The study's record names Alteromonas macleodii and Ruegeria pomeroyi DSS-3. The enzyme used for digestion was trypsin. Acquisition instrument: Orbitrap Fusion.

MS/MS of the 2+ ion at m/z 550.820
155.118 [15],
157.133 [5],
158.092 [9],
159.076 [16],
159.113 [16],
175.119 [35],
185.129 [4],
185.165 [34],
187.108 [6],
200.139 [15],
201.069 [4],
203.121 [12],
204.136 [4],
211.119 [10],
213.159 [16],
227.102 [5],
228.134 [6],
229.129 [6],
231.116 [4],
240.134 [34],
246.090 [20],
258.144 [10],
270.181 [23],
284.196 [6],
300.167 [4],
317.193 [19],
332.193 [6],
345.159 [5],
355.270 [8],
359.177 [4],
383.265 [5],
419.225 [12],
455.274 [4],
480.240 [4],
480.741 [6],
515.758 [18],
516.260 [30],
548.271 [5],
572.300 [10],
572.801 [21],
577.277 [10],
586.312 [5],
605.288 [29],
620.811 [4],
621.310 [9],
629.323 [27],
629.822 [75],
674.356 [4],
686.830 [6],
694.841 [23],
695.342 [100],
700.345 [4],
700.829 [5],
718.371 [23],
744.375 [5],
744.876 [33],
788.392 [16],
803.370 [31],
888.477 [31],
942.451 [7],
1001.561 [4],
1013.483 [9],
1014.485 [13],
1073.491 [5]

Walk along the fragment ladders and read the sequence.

Charge 2+ and m/z 550.820 put the neutral mass of the precursor at 1099.625 Da.

The y ladder begins at 19.018 (water plus a proton) and is read from the C-terminus:
y2 204.136: +185.118 = a gap that fits G + K (order open)
y? 332.193: +128.057 = a gap that fits Q, or A + G (order open)
y? 419.225: +87.032 = S
y? 548.271: +129.046 = E
y? 605.288: +57.017 = G
y? 718.371: +113.083 = L/I
y? 888.477: +170.106 = a gap that fits A + V, or G + L/I (order open)
y? 1001.561: +113.084 = L/I
Subtracting the last y ion from MH+: 99.07 = V

Here is the b series, read from the N-terminus and starting from a proton (1.007):
b2 213.159: +212.152 = a gap that fits L/I + V (order open)
b3 270.181: +57.022 = G
b4 383.265: +113.084 = L/I

From these steps alone: VLGLLGES[gap 128.057][gap 185.118]. Mass does not tell L from I, so L stands for either.

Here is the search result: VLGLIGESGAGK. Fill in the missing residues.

128.057 Da is GA, whose residues add up to 128.059.
185.118 Da is GK, whose residues add up to 185.116.
Peptide mass: 1099.624 Da (calculated).

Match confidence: 0.99
Ion assignments: 204.136 -> y2, 332.193 -> y4, 419.225 -> y5, 548.271 -> y6, 605.288 -> y7, 718.371 -> y8, 888.477 -> y10, 1001.561 -> y11, 213.159 -> b2, 270.181 -> b3, 383.265 -> b4, 187.108 -> y2-NH3, 258.144 -> y3-NH3, 185.165 -> a2, 355.270 -> a4, 284.196 -> internal LGL